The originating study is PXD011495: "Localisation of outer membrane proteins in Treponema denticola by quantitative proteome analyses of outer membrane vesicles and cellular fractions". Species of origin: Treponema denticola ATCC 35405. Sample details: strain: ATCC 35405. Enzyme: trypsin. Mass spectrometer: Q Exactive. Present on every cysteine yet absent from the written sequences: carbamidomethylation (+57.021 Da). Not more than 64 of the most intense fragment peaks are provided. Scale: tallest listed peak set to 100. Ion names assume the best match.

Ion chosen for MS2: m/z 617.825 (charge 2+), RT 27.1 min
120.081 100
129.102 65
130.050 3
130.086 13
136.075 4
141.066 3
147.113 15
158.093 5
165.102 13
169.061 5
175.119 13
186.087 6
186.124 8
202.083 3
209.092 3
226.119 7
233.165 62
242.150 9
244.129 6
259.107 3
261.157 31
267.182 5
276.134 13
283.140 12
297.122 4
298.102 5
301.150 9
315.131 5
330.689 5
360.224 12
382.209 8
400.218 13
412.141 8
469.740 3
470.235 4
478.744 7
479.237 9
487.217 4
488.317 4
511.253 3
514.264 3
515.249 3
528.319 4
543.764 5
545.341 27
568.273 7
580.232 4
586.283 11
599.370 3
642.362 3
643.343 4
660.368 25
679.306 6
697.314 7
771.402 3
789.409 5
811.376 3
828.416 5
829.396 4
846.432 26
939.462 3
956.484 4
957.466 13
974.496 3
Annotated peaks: imm. F at 120.08 | y(1)-18 at 129.10 | y(1)-17 at 130.09 | y(1) at 147.11 | int(QG-28) at 158.09 | int(QG) at 186.09 | int(GK) at 186.12 | a(2) at 233.17 | y(2)-17 at 244.13 | b(2) at 261.16 | int(FQ) at 276.13 | int(QGE-18) at 297.12 | int(N[+0.9840]GK) at 301.15 | int(QGE) at 315.13 | y(6)^2 at 330.69 | y(3) at 360.22 | int(N[+0.9840]GKV) at 400.22 | b(9)-18^2 at 478.74 | b(9)-17^2 at 479.24 | y(4) at 488.32 | y(5)-17 at 528.32 | y(5) at 545.34 | y(6)-17 at 643.34 | y(6) at 660.37 | y(7)-18 at 771.40 | y(7) at 789.41 | y(8)-18 at 828.42 | y(8) at 846.43 | b(9)-18 at 956.48 | b(9)-17 at 957.47 | b(9) at 974.50
Leading candidate: LFQGEN[+0.9840]GKVNK
ID confidence: 99%
Molecular formula: C54H87N15O18
Monoisotopic mass: 1233.6354 Da
Intensity explained: 74%
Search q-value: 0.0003
Residues whose order the peaks leave open: L1-F2